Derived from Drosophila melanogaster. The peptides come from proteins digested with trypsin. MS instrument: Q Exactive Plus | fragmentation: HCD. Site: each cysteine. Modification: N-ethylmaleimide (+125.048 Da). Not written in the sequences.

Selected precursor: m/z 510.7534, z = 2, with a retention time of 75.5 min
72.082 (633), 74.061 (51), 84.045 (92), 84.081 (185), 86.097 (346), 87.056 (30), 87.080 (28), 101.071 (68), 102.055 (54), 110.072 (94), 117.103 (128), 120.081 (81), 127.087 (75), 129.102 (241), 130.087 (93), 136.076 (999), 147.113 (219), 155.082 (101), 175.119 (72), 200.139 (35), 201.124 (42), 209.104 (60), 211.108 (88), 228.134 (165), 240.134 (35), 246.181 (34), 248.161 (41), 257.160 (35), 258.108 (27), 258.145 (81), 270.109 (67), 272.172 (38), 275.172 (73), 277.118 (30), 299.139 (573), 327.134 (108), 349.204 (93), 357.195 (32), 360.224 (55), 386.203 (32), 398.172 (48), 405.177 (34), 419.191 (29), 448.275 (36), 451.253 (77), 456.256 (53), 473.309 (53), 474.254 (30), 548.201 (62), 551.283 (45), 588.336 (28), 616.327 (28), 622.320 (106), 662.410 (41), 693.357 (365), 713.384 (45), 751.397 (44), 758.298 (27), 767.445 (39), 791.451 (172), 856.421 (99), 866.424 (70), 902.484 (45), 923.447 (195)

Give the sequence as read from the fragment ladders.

Neutral mass 1019.492 Da (precursor m/z 510.7534, 2+).

From a start of water plus a proton (19.018), the y ions read from the C-terminal end:
y1 147.113: +128.095 = K
y2 246.181: +99.068 = V
y3 360.224: +114.043 = N
y4 473.309: +113.085 = L/I
y5 588.336: +115.027 = D
y6 751.397: +163.061 = Y
y7 866.424: +115.027 = D
y8 923.447: +57.023 = G
From the final y ion to the whole peptide (MH+): 97.05 = P

Beginning at a proton (1.007), read the b ions from the N-terminus:
b2 155.082: +154.075 = a gap that fits G + P (order open)
b3 270.109: +115.027 = D
b5 548.201: +278.092 = a gap that fits D + Y, or F + M, or M + M(+15.99) (order open)

PGDYDINVK is the matched peptide, and its calculated mass is 1019.492 Da. The ladders do not distinguish L from I.

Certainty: secure, 99%
Fragment matches:
m/z 147.113: y1
m/z 246.181: y2
m/z 360.224: y3
m/z 473.309: y4
m/z 588.336: y5
m/z 751.397: y6
m/z 866.424: y7
m/z 923.447: y8
m/z 155.082: b2
m/z 270.109: b3
m/z 548.201: b5
m/z 129.102: y1-H2O
m/z 130.087: y1-NH3
m/z 758.298: b7-NH3
m/z 127.087: a2
m/z 200.139: internal IN-CO
m/z 228.134: internal IN
m/z 72.082: immonium V
m/z 84.081: immonium K-NH3
m/z 86.097: immonium L/I
m/z 87.056: immonium N
m/z 136.076: immonium Y